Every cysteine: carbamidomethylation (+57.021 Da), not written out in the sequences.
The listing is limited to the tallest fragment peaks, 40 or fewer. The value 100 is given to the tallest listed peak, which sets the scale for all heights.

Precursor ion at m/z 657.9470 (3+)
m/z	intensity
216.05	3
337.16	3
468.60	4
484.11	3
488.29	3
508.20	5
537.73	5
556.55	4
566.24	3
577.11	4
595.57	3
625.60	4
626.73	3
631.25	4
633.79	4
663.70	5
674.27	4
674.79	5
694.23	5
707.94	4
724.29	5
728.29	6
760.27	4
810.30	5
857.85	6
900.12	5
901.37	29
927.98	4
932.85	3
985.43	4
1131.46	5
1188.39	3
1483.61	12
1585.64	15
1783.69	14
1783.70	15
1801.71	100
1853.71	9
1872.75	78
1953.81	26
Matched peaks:
y8^2: 537.73
y9 +G: 1131.46
y9^2: 566.24
y11^2 +SE: 674.27
y13 +TH: 1585.64
y14^2 +E: 857.85
y15 +S: 1801.71
y15^2: 901.37
y16 +A: 1872.75
b10: 985.43
y15-H2O: 1783.70
Peptide call: VASETHSEGSEY(ph)EELPK
Confidence: secure, 98%
Modified residues: phosphorylation on Y12 | Calculated monoisotopic mass: 1970.8146 Da | Explained intensity: 61% | Bond coverage: 8 of 16 | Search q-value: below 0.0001

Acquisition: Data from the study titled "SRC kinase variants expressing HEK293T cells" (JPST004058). The biological material was derived from Homo sapiens. Recorded for this sample: strain: HEK293T; material: cell lysate; extract: TiO2 phosphopeptide enrichment. The proteins underwent trypsin digestion.